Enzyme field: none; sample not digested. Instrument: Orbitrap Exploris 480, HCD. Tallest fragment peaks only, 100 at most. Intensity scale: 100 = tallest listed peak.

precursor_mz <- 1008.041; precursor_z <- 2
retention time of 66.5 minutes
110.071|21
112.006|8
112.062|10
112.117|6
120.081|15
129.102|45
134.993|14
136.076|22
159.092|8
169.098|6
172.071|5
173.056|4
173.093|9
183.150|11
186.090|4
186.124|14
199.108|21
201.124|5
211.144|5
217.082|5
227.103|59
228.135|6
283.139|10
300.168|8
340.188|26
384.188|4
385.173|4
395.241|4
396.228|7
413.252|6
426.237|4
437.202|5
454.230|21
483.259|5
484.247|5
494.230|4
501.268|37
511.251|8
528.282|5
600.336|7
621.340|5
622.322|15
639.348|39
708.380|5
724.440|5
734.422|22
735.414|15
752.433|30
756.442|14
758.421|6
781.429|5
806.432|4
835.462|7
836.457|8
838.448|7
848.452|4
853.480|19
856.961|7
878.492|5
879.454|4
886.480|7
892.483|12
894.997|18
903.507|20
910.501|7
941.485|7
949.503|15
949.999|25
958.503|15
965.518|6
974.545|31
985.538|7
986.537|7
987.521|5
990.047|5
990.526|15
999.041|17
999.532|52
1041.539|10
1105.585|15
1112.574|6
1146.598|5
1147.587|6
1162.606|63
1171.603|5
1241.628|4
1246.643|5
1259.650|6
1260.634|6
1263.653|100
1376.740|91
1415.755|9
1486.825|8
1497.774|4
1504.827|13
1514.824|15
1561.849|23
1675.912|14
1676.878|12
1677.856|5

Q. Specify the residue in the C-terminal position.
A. That is valine (V).

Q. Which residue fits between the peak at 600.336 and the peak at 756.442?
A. Peak-to-peak difference 156.106; matches arginine (R), residue mass 156.101.

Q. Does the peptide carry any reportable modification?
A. Nope.

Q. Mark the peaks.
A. immonium F = 120.081, int NG = 172.071, int TA = 173.093, int AN = 186.090, int GK = 186.124, a_2+ = 199.108, b_2+ = 227.103, int LN = 228.135, int NGK = 300.168, b_3+ = 340.188, int PTAN = 384.188, int LNGK = 413.252, a_4+ = 426.237, b_4-NH3+ = 437.202, b_4+ = 454.230, y_5-H2O+ = 483.259, y_5-NH3+ = 484.247, b_5-NH3+ = 494.230, y_5+ = 501.268, b_5+ = 511.251, y_6+ = 600.336, b_6-H2O+ = 621.340, b_6-NH3+ = 622.322, b_6+ = 639.348, b_13++ = 708.380, a_7+ = 724.440, b_7-H2O+ = 734.422, b_7-NH3+ = 735.414, b_7+ = 752.433, y_7+ = 756.442, y_15++ = 781.429, b_15++ = 806.432, b_8-H2O+ = 835.462, b_8-NH3+ = 836.457, y_16++ = 838.448, b_16-NH3++ = 848.452, b_8+ = 853.480, b_16++ = 856.961, y_8-NH3+ = 886.480, b_17++ = 892.483, y_17++ = 894.997, y_8+ = 903.507, b_9+ = 910.501, b_18++ = 949.503, b_18++ iso1 = 949.999, y_9+ = 974.545, p-H2O++ = 999.041, p-NH3++ = 999.532, b_10+ = 1041.539, y_10+ = 1105.585, b_11+ = 1112.574, y_11+ = 1162.606, b_12-H2O+ = 1241.628, b_12+ = 1259.650, y_12+ = 1263.653, y_13+ = 1376.740, b_13+ = 1415.755, y_14-H2O+ = 1486.825, y_14+ = 1504.827, b_14+ = 1514.824, y_15+ = 1561.849, y_16+ = 1675.912

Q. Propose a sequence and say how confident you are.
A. PELNGKLTGMAFRVPTANV
P(correct): 0.99
Other candidates: none found

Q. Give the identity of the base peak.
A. m/z 1263.653 represents y_12+, namely the last 12 residues (TGMAFRVPTANV), charge 1+.

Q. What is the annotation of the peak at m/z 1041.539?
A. Peak m/z 1041.539 -> b_10+: the first 10 residues (PELNGKLTGM), charge 1+.

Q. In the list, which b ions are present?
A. b2, b3, b4, b5, b6, b7, b8, b9, b10, b11, b12, b13, b14, b15, b16, b17 and b18.